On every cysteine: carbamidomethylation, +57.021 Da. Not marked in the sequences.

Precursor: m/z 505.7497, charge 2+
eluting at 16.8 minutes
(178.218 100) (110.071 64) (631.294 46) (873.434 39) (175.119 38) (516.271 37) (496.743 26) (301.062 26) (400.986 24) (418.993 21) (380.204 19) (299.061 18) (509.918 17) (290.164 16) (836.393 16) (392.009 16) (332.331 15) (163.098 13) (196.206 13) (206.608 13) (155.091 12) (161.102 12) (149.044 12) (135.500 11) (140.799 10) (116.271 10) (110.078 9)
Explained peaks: y1+ at 175.119, y4+ at 516.271, y5+ at 631.294, y6+ at 873.434, b2+ at 380.204, parent-H2O++ at 496.743, immonium H at 110.071
Peptide candidates:
#1 HK[+114.0429]DGFHR (99%)
Mods: a diglycine remnant of ubiquitin on K2 | Elemental formula: C43H63N17O12 | Monoisotopic mass: 1009.4842 Da | Explained intensity: 41% | Protein: Carboxypeptidase D (CPD, O75976) | Stretches of unproven order: G4-H6

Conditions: Sample source (organism): Homo sapiens. Sample details: strain: HEK293T; material: cells; genotype: mysterin RING finger and RZ finger mutant (H4014N/H4509A) overexpression; extract: K-ε-GG ubiquitin remnant peptide enrichment. The proteins were cleaved with trypsin. MS/MS on Orbitrap Fusion Lumos, fragmentation by HCD.